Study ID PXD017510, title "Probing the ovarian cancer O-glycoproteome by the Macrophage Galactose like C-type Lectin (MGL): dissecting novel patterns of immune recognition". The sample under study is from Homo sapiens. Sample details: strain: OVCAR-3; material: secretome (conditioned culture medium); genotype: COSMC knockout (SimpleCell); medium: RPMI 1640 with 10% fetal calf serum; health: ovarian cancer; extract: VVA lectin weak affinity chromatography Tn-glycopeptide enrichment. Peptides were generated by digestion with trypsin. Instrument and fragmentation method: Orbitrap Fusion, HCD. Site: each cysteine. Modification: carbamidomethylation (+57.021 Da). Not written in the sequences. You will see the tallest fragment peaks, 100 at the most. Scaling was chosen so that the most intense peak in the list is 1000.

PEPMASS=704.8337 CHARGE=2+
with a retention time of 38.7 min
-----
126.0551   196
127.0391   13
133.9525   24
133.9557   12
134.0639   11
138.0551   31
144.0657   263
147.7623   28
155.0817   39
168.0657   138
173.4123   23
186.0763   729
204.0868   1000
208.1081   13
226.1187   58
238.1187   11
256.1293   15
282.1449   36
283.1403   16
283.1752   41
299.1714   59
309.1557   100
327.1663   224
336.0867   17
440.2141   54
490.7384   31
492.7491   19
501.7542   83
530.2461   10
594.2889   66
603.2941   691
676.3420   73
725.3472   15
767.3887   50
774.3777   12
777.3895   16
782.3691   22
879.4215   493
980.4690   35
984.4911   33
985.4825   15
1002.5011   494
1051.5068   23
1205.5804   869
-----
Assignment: GPAT[HexNAc]PGPS[HexNAc]YR
Estimated probability: 35%
Neutral mass: 1407.653 Da
Explained peaks: b2 155.0817, b3-H2O 208.1081, b3 226.1187, y6++ 440.2141, b4 530.2461, y4 725.3472, y5 782.3691, y6 879.4215